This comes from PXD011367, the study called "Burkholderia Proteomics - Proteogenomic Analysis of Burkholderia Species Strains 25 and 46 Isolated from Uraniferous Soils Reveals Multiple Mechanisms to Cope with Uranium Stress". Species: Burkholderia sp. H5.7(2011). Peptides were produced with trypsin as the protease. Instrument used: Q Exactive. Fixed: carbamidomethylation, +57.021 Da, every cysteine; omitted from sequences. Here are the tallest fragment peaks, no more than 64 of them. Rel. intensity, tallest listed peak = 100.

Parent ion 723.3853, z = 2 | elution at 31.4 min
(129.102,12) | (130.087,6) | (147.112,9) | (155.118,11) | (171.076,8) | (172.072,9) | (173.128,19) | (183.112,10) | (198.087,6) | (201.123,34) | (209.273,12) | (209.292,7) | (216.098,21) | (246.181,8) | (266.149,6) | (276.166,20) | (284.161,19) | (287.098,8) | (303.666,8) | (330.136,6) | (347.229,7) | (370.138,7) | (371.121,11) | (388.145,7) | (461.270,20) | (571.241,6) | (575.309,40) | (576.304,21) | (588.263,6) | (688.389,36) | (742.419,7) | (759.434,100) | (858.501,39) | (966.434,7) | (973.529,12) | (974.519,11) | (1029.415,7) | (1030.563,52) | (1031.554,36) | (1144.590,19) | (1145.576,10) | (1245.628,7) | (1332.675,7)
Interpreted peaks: 147.112 -> y1, 246.181 -> y2, 347.229 -> y3, 461.270 -> y4, 575.309 -> y5, 688.389 -> y6, 759.434 -> y7, 858.501 -> y8, 973.529 -> y9, 1030.563 -> y10, 1144.590 -> y11, 1245.628 -> y12, 1332.675 -> y13, 201.123 -> b2, 588.263 -> b6, 129.102 -> y1-H2O, 130.087 -> y1-NH3, 183.112 -> b2-H2O, 284.161 -> b3-H2O, 571.241 -> b6-NH3, 173.128 -> a2, 172.072 -> internal NG, 198.087 -> internal TN-H2O, 216.098 -> internal TN, 287.098 -> internal NGD, 388.145 -> internal TNGD
Top hit: LSTNGDVALNNTVK, highly likely, 95%
Chemical formula: C60H104N18O23
Share of listed intensity explained: 73%
Bond coverage: 13 of 13
Order not fixed by the main ion series: none